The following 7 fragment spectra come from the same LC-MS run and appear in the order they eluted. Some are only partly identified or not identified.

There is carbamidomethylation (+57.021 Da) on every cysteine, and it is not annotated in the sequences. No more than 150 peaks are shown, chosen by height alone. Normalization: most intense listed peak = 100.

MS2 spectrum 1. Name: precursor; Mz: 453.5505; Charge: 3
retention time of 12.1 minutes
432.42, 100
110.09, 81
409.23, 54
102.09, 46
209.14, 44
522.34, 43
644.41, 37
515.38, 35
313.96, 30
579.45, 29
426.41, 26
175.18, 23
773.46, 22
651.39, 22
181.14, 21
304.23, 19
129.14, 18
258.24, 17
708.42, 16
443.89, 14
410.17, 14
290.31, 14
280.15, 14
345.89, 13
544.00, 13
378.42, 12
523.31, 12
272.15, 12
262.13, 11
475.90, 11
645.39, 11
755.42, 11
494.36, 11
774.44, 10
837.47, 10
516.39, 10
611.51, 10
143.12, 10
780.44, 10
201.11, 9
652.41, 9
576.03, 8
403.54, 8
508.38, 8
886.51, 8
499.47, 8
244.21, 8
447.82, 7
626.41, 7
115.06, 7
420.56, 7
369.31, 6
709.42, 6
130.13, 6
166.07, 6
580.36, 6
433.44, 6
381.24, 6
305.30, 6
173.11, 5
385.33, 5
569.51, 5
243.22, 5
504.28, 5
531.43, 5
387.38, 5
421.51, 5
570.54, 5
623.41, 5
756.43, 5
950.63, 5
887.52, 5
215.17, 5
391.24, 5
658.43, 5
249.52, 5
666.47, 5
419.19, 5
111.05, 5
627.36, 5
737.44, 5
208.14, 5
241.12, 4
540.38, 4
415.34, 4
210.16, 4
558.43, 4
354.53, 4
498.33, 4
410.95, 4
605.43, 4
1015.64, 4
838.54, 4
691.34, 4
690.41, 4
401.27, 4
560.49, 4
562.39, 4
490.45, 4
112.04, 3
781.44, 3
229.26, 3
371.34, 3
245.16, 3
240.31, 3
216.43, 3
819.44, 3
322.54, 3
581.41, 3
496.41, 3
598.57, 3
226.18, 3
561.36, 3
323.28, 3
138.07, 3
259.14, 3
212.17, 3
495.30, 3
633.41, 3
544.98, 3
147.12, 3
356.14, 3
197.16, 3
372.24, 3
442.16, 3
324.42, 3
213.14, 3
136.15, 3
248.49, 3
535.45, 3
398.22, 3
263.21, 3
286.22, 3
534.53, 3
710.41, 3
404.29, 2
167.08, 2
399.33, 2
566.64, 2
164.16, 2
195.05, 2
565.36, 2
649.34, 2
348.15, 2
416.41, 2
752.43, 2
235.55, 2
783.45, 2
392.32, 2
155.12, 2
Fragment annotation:
175.18	y(1) +R
304.23	y(2) +E
432.42	y(3) +K
579.45	y(4) +M(+15.99)
290.31	y(4)^2+
708.42	y(5) +E
837.47	y(6) +E
475.90	y(7)^2+ +L
576.03	y(9)^2+ +AE
611.51	y(10)^2+ +A
209.14	b(2) +HA
409.23	b(4) +AE
522.34	b(5) +L
651.39	b(6) +E
780.44	b(7) +E
345.89	y(5)-H2O^2+
181.14	a(2)
262.13	b(3)-H2O or b(5)^2+
280.15	b(3) or y(6)^3+
110.09	immonium H
410.17	b(4) iso1
433.44	y(3) iso1
523.31	b(5) iso1
580.36	y(4) iso1
652.41	b(6) iso1
709.42	y(5) iso1
781.44	b(7) iso1
838.54	y(6) iso1
Possible peptides:
#1 HAAELEEM(+15.99)KER | 0.99
Formula: C55H91N17O21S; Calculated mass: 1357.6296 Da; Matched intensity: 44%; Species: Toxoplasma gondii

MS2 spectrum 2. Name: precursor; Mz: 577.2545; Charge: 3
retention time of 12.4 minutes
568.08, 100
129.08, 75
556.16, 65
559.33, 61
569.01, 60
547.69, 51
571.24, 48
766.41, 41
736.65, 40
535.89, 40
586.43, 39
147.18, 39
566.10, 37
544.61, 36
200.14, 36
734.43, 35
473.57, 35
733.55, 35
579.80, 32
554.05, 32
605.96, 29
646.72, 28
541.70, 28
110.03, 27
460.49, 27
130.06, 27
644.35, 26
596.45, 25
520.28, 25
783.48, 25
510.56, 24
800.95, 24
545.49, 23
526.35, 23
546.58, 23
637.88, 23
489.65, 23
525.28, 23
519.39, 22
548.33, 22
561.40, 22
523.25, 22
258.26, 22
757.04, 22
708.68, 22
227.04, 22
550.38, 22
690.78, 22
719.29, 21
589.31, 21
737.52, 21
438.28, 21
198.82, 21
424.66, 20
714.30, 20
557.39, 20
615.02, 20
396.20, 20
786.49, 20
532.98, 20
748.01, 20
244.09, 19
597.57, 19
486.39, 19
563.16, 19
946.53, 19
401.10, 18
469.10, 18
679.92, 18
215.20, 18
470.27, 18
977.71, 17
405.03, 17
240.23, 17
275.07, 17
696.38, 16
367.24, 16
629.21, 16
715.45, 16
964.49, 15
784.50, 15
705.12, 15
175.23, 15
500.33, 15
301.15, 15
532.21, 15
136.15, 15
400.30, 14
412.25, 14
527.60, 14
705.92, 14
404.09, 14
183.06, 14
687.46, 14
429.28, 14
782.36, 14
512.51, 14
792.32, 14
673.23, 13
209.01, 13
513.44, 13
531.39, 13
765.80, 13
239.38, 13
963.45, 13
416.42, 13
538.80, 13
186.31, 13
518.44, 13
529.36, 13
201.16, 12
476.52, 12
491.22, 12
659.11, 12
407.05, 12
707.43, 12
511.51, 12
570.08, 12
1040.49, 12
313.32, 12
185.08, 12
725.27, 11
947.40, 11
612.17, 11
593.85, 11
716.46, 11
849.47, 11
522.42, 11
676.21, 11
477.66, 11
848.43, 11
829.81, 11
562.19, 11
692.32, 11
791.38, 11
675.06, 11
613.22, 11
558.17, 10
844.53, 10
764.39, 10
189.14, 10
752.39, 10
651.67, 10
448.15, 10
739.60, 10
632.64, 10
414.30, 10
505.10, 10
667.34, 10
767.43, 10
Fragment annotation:
147.18	y(1) +K
275.07	y(2) +Q
438.28	y(3) +Y
525.28	y(4) +S
596.45	y(5) +A
733.55	y(6) +H
848.43	y(7) +D
644.35	y(10)^2+ +YM(+15.99)E
200.14	b(2) +AQ
568.08	b(9)^2+
792.32	b(13)^2+
129.08	y(1)-H2O
554.05	y(13)^3+ or y(9)-H2O^2+
571.24	p-H2O^3+
110.03	immonium H
136.15	immonium Y
Possible peptides:
#1 AQDKYM(+15.99)EDHASYQK | 0.99
Formula: C73H108N20O27S; Calculated mass: 1728.7413 Da; Matched intensity: 18%; Species: Toxoplasma gondii

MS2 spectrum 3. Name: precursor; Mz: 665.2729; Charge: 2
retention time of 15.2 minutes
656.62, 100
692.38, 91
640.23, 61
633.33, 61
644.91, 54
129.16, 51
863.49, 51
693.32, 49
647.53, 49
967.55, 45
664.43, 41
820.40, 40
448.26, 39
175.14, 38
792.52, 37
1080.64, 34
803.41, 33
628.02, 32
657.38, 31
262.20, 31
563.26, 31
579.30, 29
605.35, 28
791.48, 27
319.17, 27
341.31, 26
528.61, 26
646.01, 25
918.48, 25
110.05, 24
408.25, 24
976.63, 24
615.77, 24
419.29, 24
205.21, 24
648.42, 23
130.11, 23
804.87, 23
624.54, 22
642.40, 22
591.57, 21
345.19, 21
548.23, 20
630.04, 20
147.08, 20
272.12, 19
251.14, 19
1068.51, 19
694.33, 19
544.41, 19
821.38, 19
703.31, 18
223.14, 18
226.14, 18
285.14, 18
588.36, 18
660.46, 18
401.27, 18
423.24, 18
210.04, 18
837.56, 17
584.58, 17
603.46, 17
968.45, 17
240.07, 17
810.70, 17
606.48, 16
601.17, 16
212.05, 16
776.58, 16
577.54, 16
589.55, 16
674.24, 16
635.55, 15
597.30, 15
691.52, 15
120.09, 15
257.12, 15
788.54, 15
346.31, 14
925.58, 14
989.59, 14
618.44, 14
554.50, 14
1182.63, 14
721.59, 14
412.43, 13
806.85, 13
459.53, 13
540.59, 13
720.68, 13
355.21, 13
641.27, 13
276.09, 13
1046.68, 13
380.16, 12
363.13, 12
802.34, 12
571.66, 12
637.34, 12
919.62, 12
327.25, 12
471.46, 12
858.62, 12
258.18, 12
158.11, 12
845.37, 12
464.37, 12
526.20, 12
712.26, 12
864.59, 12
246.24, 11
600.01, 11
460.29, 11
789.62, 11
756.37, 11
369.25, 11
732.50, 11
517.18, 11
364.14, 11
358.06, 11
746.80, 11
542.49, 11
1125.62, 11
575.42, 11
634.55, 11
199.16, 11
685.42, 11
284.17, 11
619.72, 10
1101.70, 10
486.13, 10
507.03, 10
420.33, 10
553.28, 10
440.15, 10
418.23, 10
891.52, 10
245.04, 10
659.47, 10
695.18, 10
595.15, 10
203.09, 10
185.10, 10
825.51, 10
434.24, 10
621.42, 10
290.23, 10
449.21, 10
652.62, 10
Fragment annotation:
175.14	y(1) +R
262.20	y(2) +S
448.26	y(4) +GE
563.26	y(5) +D
692.38	y(6) +E
820.40	y(7) +Q
967.55	y(8) +F
1068.51	y(9) +T
1125.62	y(10) +G
1182.63	y(11) +G
363.13	b(4)
158.11	y(1)-NH3
345.19	b(4)-H2O
656.62	p-H2O^2+
449.21	y(4) iso1
693.32	y(6) iso1
821.38	y(7) iso1
968.45	y(8) iso1
Possible peptides:
#1 M(+15.99)GGTFQEDGESR | 0.99
Formula: C52H80N16O23S; Calculated mass: 1328.5303 Da; Matched intensity: 20%; Species: Toxoplasma gondii

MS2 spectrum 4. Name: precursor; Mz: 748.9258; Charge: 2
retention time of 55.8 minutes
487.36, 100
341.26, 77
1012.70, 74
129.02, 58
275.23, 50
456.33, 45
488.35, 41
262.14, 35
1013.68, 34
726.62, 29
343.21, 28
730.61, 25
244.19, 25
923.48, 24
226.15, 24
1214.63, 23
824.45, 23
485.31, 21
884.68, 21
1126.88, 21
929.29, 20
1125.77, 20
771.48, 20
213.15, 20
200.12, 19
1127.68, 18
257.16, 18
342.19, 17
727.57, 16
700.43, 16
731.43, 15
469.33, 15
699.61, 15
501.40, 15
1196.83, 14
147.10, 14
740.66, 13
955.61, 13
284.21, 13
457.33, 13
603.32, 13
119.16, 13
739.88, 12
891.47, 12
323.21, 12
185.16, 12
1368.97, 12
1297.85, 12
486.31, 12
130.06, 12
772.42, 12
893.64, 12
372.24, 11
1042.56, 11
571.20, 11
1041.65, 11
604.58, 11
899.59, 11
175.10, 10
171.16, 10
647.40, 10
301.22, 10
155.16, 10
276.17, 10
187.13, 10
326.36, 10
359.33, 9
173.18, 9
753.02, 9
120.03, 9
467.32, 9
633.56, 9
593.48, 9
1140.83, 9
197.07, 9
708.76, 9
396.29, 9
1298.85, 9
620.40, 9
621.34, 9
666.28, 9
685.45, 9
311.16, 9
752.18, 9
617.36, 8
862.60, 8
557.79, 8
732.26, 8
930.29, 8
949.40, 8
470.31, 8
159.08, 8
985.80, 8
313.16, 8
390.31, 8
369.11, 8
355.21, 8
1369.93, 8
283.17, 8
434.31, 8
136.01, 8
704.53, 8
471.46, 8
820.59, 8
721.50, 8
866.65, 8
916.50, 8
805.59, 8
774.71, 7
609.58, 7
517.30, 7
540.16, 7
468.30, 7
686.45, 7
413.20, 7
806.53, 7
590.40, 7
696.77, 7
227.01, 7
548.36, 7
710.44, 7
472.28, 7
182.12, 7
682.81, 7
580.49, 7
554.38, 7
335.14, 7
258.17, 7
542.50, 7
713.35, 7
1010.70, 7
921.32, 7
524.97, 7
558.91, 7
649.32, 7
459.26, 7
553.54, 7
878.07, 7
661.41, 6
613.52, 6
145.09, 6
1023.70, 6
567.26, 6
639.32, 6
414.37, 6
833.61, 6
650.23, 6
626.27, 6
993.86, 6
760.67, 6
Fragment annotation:
175.10	y(1) +R
343.21	y(3) +PA
456.33	y(4) +I
571.20	y(5) +D
700.43	y(6) +E
771.48	y(7) +A
884.68	y(8) +L
955.61	y(9) +A
1012.70	y(10) +G
1125.77	y(11) +L
1196.83	y(12) +A
1297.85	y(13) +T
1368.97	y(14) +A
200.12	b(2) +KA
301.22	b(3) +T
372.24	b(4) +A
485.31	b(5) +L
542.50	b(6) +G
613.52	b(7) +A
726.62	b(8) +L
1041.65	b(11) +AED
866.65	y(8)-H2O
182.12	b(2)-H2O
283.17	b(3)-H2O
284.21	b(3)-NH3
355.21	b(4)-NH3
467.32	b(5)-H2O
1023.70	b(11)-H2O
739.88	p-H2O^2+
727.57	b(8) iso1
772.42	y(7) iso1
1013.68	y(10) iso1
1298.85	y(13) iso1
1369.93	y(14) iso1
Possible peptides:
#1 KATALGALAEDIPAR | 0.99
Formula: C65H113N19O21; Calculated mass: 1495.8358 Da; Matched intensity: 28%; Species: Toxoplasma gondii

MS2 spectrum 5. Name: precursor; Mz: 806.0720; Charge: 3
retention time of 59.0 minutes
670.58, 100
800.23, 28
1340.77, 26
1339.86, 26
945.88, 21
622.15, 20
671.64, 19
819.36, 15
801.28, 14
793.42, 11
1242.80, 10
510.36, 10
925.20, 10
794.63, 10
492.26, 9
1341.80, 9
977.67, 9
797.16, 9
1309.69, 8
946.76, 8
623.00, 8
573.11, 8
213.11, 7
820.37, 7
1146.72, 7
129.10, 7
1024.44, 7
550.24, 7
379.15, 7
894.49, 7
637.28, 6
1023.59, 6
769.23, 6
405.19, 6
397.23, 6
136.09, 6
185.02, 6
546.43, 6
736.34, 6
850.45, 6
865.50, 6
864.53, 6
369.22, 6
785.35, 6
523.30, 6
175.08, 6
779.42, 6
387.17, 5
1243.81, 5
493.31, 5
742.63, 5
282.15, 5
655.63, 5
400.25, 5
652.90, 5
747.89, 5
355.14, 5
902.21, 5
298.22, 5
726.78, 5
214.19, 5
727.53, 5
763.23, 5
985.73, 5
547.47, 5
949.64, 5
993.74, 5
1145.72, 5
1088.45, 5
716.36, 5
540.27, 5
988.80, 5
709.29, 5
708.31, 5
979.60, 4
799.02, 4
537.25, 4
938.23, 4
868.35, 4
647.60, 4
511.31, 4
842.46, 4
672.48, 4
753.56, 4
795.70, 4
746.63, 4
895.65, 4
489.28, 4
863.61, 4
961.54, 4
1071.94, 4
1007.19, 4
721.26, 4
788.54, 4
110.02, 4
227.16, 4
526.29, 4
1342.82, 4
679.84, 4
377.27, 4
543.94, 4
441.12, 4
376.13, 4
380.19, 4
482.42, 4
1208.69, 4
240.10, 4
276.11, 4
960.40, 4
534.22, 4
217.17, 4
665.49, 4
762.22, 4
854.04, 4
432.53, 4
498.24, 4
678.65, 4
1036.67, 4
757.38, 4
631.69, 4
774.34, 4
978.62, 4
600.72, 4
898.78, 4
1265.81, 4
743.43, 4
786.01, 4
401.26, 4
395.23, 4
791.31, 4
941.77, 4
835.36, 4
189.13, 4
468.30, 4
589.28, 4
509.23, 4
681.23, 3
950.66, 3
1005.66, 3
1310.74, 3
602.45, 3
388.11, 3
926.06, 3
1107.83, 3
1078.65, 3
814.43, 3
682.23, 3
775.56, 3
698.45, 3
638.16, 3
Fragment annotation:
400.25	y(4)
793.42	y(9)
864.53	y(10) +A
977.67	y(11) +L
1145.72	y(13) +PA
1242.80	y(14) +P
622.15	y(14)^2+
1339.86	y(15) +P
670.58	y(15)^2+
819.36	y(18)^2+ +PSL
925.20	y(20)^2+ +PD
189.13	b(2) +TS
405.19	b(4) +SE
800.23	p-H2O^3+
136.09	immonium Y
978.62	y(11) iso1
1243.81	y(14) iso1
Possible peptides:
#1 TSSEYPDPSLPPPALAGGAAHPGAR | 0.99
Formula: C106H162N30O35; Calculated mass: 2415.1819 Da; Matched intensity: 28%; Species: Toxoplasma gondii

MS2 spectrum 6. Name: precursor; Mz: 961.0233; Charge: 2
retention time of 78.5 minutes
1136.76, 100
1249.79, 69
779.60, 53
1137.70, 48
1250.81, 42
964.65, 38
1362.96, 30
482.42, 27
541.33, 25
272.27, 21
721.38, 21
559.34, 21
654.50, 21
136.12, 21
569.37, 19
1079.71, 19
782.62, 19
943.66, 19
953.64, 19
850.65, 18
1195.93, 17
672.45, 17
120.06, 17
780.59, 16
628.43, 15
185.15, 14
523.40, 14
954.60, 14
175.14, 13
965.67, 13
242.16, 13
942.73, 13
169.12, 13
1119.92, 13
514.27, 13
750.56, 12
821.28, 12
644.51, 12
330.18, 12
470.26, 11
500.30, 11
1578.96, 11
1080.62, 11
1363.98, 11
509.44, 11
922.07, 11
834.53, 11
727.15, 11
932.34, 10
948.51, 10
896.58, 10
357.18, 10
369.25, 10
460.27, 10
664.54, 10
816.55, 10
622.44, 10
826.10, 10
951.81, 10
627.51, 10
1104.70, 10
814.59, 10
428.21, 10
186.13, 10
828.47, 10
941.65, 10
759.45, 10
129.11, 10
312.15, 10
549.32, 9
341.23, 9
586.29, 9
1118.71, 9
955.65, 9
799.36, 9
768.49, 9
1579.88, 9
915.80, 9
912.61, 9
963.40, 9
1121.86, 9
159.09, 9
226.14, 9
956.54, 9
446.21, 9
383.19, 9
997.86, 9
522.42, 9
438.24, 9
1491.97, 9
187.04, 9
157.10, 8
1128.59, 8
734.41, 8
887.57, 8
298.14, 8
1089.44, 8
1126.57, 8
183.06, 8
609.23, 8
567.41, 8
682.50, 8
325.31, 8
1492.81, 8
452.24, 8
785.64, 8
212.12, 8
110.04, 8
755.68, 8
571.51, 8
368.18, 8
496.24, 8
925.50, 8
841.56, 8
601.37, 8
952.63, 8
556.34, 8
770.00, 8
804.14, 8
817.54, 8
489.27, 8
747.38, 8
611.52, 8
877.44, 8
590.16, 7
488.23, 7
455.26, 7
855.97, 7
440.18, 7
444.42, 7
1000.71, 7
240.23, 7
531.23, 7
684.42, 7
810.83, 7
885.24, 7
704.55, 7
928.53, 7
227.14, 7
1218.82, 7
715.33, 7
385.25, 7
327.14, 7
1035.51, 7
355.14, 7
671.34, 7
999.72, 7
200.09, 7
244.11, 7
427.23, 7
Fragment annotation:
175.14	y(1) +R
272.27	y(2) +P
385.25	y(3) +L
482.42	y(4) +P
569.37	y(5) +S
682.50	y(6) +L
779.60	y(7) +P
850.65	y(8) +A
964.65	y(9) +N
1079.71	y(10) +D
1136.76	y(11) +G
1249.79	y(12) +L
1362.96	y(13) +I
1491.97	y(14) +E
1578.96	y(15) +S
185.15	b(2) +LA
242.16	b(3) +G
559.34	b(6) +TSE
672.45	b(7) +I
785.64	b(8) +L
664.54	y(6)-H2O
1118.71	y(11)-H2O
325.31	b(4)-H2O
541.33	b(6)-H2O
654.50	b(7)-H2O
644.51	a(7)
780.59	y(7) iso1
965.67	y(9) iso1
1080.62	y(10) iso1
1137.70	y(11) iso1
1250.81	y(12) iso1
1363.98	y(13) iso1
1492.81	y(14) iso1
1579.88	y(15) iso1
Possible peptides:
#1 LAGTSEILGDNAPLSPLPR | 0.99
Formula: C84H141N23O28; Calculated mass: 1920.0316 Da; Matched intensity: 41%; Species: Toxoplasma gondii

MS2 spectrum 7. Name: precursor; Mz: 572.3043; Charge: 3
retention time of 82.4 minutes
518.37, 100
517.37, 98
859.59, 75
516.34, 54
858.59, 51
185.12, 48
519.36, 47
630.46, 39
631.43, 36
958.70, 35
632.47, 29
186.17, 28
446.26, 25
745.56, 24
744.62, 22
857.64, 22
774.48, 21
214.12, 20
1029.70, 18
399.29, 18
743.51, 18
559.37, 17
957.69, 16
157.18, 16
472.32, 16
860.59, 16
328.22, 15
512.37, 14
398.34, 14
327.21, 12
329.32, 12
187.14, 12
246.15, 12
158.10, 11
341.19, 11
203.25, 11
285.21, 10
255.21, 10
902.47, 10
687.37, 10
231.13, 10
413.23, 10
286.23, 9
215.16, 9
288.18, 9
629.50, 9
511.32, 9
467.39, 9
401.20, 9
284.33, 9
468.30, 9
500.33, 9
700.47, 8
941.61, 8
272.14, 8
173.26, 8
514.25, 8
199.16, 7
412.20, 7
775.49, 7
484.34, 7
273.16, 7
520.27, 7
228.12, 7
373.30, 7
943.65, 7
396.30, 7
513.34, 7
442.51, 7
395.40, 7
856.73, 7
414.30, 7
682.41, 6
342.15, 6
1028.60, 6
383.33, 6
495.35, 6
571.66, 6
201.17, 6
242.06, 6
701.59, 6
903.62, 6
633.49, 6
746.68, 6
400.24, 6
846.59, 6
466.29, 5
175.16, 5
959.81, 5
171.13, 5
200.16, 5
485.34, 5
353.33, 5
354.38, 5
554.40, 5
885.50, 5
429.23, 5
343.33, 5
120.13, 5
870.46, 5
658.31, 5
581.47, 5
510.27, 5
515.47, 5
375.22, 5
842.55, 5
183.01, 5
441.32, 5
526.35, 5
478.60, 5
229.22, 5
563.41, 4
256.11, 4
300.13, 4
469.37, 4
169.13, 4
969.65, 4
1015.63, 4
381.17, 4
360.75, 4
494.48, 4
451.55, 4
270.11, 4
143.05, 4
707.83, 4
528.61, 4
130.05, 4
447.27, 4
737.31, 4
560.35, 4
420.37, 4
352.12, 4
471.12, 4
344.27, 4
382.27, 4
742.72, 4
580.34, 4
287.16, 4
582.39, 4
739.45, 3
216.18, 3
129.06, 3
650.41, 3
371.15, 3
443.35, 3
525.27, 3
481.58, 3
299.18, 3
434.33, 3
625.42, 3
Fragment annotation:
175.16	y(1) +R
246.15	y(2) +A
375.22	y(3) +E
446.26	y(4) +A
559.37	y(5) +I
687.37	y(6) +Q
774.48	y(7) +S
902.47	y(8) +Q
1015.63	y(9) +L
231.13	b(2) +TE
288.18	b(3) +G
401.20	b(4) +L
500.33	b(5) +V
700.47	b(7) +AE
941.61	b(9) +LQ
1028.60	b(10) +S
157.18	y(1)-H2O
398.34	b(8)-H2O^2+
203.25	a(2)
472.32	a(5)
447.27	y(4) iso1
560.35	y(5) iso1
775.49	y(7) iso1
903.62	y(8) iso1
Possible peptides:
#1 TEGLVAELQSQIAEAR | 0.45
#2 TEGIVAELQSQIAEAR | 0.45
The I/L forms fit the peaks equally well.

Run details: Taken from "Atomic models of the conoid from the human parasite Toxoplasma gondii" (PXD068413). Source organism: Toxoplasma gondii. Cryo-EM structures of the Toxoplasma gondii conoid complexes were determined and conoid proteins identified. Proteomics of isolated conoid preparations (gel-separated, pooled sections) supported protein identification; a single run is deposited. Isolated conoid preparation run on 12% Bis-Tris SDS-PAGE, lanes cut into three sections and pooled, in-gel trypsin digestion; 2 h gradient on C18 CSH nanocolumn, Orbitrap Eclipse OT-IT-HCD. enzyme=trypsin. For these measurements the instrument was Orbitrap Eclipse. Low-resolution MS/MS; allow 0.5 m/z on fragment masses.